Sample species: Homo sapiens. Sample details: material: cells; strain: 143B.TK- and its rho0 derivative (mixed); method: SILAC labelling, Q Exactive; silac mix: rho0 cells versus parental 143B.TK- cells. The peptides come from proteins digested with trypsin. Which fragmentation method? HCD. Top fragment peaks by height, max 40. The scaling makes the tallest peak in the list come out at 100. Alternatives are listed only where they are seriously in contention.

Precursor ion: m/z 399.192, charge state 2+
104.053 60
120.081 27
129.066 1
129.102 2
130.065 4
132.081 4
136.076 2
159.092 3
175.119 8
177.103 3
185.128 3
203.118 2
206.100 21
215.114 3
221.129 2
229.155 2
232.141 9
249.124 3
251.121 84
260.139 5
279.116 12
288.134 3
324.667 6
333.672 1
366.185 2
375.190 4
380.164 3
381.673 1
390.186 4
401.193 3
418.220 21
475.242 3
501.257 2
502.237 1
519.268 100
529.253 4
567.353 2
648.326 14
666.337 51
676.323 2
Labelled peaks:
* 104.05 = Imm-M
* 120.08 = Imm-F
* 159.09 = Imm-W
* 175.12 = y1
* 215.11 = y2-NH3
* 221.13 = int(FT-CO)
* 232.14 = y2
* 249.12 = int(FT)
* 251.12 = a2
* 260.14 = y4 2+
* 279.12 = b2
* 288.13 = int(TW)
* 324.67 = y5-H2O 2+
* 333.67 = y5 2+
* 380.16 = b3
* 390.19 = p-H2O 2+
* 401.19 = y3-NH3
* 418.22 = y3
* 501.26 = y4-H2O
* 502.24 = y4-NH3
* 519.27 = y4
* 648.33 = y5-H2O
* 666.34 = y5
Peptide: MFTWGR [98%]
Mods: none; Monoisotopic mass: 796.3690 Da; Explained intensity: 87%; Bonds covered: 5 of 5; Species: Homo sapiens; Precursor neutral mass: 796.369 Da; Order not fixed by the main ion series: none